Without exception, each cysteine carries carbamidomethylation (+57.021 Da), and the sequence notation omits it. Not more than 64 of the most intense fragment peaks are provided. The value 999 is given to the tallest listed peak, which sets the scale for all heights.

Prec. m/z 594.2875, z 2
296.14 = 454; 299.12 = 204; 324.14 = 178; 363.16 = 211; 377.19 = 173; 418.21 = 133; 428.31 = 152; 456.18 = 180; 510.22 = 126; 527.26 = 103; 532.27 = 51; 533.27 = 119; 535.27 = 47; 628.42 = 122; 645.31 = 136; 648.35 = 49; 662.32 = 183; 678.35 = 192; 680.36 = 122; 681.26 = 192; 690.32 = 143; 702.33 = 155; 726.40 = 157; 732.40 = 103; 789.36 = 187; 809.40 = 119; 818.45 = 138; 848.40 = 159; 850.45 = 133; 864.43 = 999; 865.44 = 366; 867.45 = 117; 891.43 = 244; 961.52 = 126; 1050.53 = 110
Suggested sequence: HWWQDLFR, probable
Mods: none
Theoretical neutral mass: 1186.5672 Da
Mass error: -5.7 ppm
Cleavages seen: 2 of 7
Measured neutral mass: 1186.560 Da
Residues whose order the peaks leave open: H1-W2, Q4-R8
Fragment annotation:
678.35 y5
864.43 y6
324.14 b2
510.22 b3
533.27 y4-NH3
296.14 a2

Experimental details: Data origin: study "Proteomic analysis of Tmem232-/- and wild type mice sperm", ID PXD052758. Organism of origin: Mus musculus. Experimental condition: material: sperm from caudal epididymis; time: 8 weeks old; multiplexed genotypes: Tmem232 knockout and wild type. Digestion protease: trypsin. Note that the instrument was timsTOF Pro. Fragments with a clear isotope pattern were recalculated as singly charged ions.